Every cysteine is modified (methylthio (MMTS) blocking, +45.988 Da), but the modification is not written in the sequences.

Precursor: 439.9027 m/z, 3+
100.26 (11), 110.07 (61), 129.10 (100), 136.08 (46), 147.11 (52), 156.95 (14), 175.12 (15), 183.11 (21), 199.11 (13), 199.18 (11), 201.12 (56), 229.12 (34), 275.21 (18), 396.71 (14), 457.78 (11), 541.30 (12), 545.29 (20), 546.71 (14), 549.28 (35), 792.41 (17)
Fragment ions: 129.10 y1-H2O, 110.07 immonium H, 201.12 a2, 147.11 y1, 549.28 PTVHN internal, 229.12 b2, 545.29 y9^2, 275.21 y2, 792.41 y6, 396.71 y6^2, 199.11 PT internal, 541.30 y4
Sequence: IDPTVHNHEKK (0.99)
Mods: none
Calculated monoisotopic mass: 1316.6837 Da
Bond coverage: 5 of 10
Taxon: Saccharomyces cerevisiae

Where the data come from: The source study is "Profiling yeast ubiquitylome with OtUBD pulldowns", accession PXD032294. Sample from Saccharomyces cerevisiae. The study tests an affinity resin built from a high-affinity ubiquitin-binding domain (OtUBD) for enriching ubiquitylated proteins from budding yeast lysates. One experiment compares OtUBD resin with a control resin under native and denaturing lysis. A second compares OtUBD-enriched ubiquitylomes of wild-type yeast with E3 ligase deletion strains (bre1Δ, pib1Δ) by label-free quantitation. Sample conditions: material: whole cell lysate, affinity pulldown eluate; medium: YPD; time: mid-exponential phase. The sample was digested using trypsin. Instrument = Q Exactive.